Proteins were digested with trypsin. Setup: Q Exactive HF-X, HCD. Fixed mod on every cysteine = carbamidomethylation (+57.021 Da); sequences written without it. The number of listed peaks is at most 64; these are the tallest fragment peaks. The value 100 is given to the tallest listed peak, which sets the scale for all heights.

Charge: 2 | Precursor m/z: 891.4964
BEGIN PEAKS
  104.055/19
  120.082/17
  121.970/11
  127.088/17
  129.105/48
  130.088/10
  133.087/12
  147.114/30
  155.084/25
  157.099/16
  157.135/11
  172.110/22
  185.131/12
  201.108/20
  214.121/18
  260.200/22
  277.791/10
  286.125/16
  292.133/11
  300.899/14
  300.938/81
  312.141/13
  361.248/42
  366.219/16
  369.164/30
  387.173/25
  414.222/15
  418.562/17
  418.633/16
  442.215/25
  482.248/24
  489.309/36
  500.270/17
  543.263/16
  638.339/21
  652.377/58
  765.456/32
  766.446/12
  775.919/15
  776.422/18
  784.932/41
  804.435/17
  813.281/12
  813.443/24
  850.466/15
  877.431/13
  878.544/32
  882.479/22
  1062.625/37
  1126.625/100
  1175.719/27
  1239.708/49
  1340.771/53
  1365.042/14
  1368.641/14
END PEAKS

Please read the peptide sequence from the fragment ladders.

With m/z 891.4964 and charge 2+, the precursor has a neutral mass of 1780.978 Da.

y series (read from the C-terminus; start 19.018, water plus a proton):
y1 147.114: +128.096 = K
y2 260.200: +113.086 = L/I
y3 361.248: +101.048 = T
y4 489.309: +128.061 = Q
y5 652.377: +163.068 = Y
y6 765.456: +113.079 = L/I
y7 878.544: +113.088 = L/I
y9 1126.625: +248.081 = a gap, perhaps M(+15.99) + T
y10 1239.708: +113.083 = L/I
y11 1340.771: +101.063 = T
From the last y ion to the intact peptide (MH+): 441.21 = a gap that this step does not resolve

From a start of one proton (1.007), the b ions read from the N-terminal end:
b ion 157.099: +156.092 = a gap, perhaps R, or G + V
b ion 214.121: +57.022 = G
b ion 442.215: +228.094 = a gap, perhaps D + L/I, or E + V, or M + P, or N + N
b ion 543.263: +101.048 = T

What the steps support is [156.092 Da]G[228.094 Da]TL[248.081 Da]LLYQTLK; they leave the rest open. L stands for leucine or isoleucine, which have the same mass.

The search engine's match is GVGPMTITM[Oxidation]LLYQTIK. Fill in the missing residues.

Gap 156.092 -> GV (156.090)
Gap 228.094 -> PM (228.093)
Gap 248.081 -> TM[Oxidation] (248.083)
Whole peptide: calculated 1780.947 Da, measured 1780.978.

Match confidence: 99%
Peak assignments: 147.114 is y1, 260.200 is y2, 361.248 is y3, 489.309 is y4, 652.377 is y5, 765.456 is y6, 878.544 is y7, 1126.625 is y9, 1239.708 is y10, 1340.771 is y11, 784.932 is y13++, 813.443 is y14++, 157.099 is b2, 214.121 is b3, 442.215 is b5, 543.263 is b6, 130.088 is y1-NH3, 1062.625 is y9-CH4SO, 1175.719 is y10-CH4SO, 775.919 is y13-H2O++, 776.422 is y13-NH3++, 804.435 is y14-H2O++, 638.339 is b7-H2O, 129.105 is a2, 414.222 is a5, 882.479 is precursor-H2O++, 127.088 is internal GP-CO, 155.084 is internal GP, 286.125 is internal GPM, 292.133 is internal YQ, 387.173 is internal GPMT, 104.055 is M immonium